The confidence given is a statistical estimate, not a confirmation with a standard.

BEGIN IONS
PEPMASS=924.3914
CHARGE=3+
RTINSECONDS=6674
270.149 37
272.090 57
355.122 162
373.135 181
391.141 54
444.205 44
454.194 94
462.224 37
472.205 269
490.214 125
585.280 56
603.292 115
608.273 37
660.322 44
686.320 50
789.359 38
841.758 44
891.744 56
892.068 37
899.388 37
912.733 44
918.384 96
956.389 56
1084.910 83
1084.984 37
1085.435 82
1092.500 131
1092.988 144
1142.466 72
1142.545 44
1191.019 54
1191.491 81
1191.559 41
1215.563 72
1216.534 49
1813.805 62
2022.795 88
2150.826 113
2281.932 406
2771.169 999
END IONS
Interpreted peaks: y(6) at 660.32, y(7) at 789.36, y(11) at 1215.56, y(11)(2+) at 608.27, y(12)(2+) at 686.32, y(16)(2+) at 956.39, y(19) at 2281.93, y(20)(2+) at 1191.02, b(4) at 391.14, b(5) at 490.21, b(6) at 603.29, b(19)(2+) at 1084.91, y(16)-H3PO4 at 1813.81, y(17)-NH3 at 2022.80, y(19)-H3PO4(2+) at 1092.50, b(3)-H2O at 272.09, b(4)-H2O at 373.14, b(5)-H2O at 472.21, b(6)-H2O at 585.28, b(19)-H2O at 2150.83, precursor-H3PO4(3+) at 891.74, precursor-H2O(3+) at 918.38
Plausible peptides:
- DSSTVIEQDS[Phospho]EERPAEEEGNQVDK, probable, 90%
Formula: C107H172N31O53P | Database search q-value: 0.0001 | Precursor neutral mass: 2770.152 Da | Stretches of unproven order: D1-T4, E7-Q8, D9-E12, P14-E17, N20-K24

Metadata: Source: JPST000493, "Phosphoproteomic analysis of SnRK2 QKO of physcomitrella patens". Sample details: organism: Physcomitrella patens. Enzymatic digestion was performed using trypsin. Spectra were acquired on TripleTOF 5600.